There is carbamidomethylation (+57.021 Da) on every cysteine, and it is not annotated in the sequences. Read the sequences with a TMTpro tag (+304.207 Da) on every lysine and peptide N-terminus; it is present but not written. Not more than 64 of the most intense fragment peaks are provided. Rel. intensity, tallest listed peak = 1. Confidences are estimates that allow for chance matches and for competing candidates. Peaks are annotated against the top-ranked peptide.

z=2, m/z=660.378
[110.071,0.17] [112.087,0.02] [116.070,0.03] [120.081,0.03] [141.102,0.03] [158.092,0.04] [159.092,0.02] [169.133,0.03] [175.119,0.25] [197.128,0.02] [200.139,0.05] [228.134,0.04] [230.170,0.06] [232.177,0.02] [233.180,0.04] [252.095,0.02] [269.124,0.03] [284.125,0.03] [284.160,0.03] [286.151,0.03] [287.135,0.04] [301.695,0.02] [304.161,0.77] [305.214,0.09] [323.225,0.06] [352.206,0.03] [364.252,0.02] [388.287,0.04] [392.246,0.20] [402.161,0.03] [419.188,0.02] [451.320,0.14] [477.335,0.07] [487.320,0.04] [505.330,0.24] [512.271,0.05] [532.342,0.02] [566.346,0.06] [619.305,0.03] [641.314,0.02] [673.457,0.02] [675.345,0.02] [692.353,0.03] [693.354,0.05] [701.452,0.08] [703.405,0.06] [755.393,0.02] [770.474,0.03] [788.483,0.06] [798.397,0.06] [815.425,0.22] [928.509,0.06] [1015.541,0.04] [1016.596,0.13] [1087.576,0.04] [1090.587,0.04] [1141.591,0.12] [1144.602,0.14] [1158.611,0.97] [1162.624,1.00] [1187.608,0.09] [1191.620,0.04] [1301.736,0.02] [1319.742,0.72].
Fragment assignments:
| m/z | ion |
|---|---|
| 175.119 | y1 |
| 304.161 | y2 |
| 419.188 | y3 |
| 619.305 | y5 |
| 815.425 | y7 |
| 928.509 | y8 |
| 392.246 | b1 |
| 505.330 | b2 |
| 701.452 | b4 |
| 788.483 | b5 |
| 1016.596 | b7 |
| 158.092 | y1-NH3 |
| 286.151 | y2-H2O |
| 287.135 | y2-NH3 |
| 402.161 | y3-NH3 |
| 798.397 | y7-NH3 |
| 487.320 | b2-H2O |
| 770.474 | b5-H2O |
| 364.252 | a1 |
| 477.335 | a2 |
| 673.457 | a4 |
| 1319.742 | parent |
| 284.160 | int. PVS |
| 512.271 | int. PVSLD |
| 641.314 | int. PVSLDE |
| 112.087 | Imm-R-NH3 |
| 305.214 | tag ion |
Proposed peptide: SIPVSLDER
Reliability: high, 99%
PTMs: only the fixed ones | Theoretical neutral mass: 1318.7417 Da | Matched intensity: 48% | Backbone bonds with an ion: 7 of 8 | Source protein: DmX-like protein 1 (Dmxl1, A0A8I5ZU67) | Location: 891-899 | Stretches of unproven order: P3-V4

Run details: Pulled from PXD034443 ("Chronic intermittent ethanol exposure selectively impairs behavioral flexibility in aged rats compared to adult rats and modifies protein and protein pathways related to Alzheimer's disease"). Sample species: Rattus norvegicus. Experimental condition: material: hippocampus; time: aged (70 weeks old at start); tmt mix: ethanol gavage and water gavage rats; fraction: 22. The sample was digested using trypsin. These spectra were measured on Q Exactive HF.